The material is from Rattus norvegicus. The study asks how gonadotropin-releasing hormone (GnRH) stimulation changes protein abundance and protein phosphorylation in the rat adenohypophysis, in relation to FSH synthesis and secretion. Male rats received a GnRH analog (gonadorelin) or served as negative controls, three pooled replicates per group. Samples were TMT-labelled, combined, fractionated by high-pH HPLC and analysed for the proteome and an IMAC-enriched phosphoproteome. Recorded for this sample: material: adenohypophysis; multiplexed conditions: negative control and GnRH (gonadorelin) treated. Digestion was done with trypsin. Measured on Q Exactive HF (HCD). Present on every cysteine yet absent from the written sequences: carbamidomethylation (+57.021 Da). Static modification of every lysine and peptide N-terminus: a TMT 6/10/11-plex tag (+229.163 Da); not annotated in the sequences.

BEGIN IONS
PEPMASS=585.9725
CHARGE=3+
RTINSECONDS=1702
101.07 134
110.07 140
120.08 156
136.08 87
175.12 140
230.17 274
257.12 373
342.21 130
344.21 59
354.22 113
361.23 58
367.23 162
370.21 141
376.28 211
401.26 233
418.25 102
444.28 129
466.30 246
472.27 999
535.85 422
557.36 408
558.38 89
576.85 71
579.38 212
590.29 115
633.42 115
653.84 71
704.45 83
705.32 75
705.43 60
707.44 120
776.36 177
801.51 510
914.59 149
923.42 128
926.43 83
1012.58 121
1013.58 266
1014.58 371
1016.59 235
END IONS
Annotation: 230.17 = intact tag, 466.30 = b2-NH3, 120.08 = imm F, 175.12 = y1, 101.07 = imm Q, 136.08 = imm Y, 926.43 = y7, 653.84 = b9++
Best hit: RPPSYPESYFQR
Reliability: very likely, 90%
Modified residues: only the fixed ones; Formula: C78[13C]4H119N20[15N]O22; Intensity explained: 15%; Bonds covered: 3 of 11; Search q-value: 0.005; Source protein: WASH complex subunit 5 (Washc5, A0A8I6AFP0); Residues: 203-214; Neutral mass: 1754.896 Da
Likely co-fragmented peptide: HVLQQFADNDVSR [z=3] - 579.38 = b3, 590.29 = y5, 705.32 = y6, 707.44 = b4, 776.36 = y7, 923.42 = y8